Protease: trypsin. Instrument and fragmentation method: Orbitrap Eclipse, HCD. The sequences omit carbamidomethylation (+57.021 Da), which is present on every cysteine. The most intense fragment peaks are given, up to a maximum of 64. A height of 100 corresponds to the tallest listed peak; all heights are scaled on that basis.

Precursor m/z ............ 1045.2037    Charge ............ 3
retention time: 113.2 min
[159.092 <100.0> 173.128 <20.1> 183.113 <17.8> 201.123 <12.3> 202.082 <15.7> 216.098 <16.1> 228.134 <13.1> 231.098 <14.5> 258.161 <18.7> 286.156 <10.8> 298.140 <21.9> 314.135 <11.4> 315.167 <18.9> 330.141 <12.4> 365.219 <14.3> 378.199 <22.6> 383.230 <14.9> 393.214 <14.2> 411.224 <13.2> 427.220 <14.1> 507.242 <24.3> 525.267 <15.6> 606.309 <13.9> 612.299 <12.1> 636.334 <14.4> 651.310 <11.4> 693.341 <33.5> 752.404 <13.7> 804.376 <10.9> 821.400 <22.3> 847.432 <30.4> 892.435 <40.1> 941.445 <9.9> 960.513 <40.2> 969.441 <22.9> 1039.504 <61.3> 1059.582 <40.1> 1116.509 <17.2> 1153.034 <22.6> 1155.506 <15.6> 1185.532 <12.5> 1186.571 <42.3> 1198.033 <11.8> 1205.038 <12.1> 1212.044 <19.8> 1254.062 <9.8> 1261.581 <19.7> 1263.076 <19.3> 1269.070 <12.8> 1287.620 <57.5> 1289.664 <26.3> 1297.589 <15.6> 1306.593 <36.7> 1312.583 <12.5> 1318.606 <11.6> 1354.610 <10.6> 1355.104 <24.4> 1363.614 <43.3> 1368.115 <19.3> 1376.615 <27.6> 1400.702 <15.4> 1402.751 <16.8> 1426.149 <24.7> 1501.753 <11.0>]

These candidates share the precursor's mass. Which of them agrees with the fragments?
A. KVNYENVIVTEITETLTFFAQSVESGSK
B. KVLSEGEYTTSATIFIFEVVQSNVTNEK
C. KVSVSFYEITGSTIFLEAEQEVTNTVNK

Which one? A, KVNYENVIVTEITETLTFFAQSVESGSK.

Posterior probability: 0.99
Fragment annotation: 315.17 is internal QSV | 378.20 is y4 | 507.24 is y5 | 606.31 is y6 | 636.33 is b11-18^2 | 693.34 is y7 | 752.40 is b13^2 | 804.38 is y8-17 | 821.40 is y8 | 847.43 is b7 | 892.44 is y9 | 960.51 is b8 | 1039.50 is y10 | 1059.58 is b9 | 1186.57 is y11 | 1287.62 is y12 | 1289.66 is b11 | 1400.70 is y13 | 1402.75 is b12 | 1501.75 is y14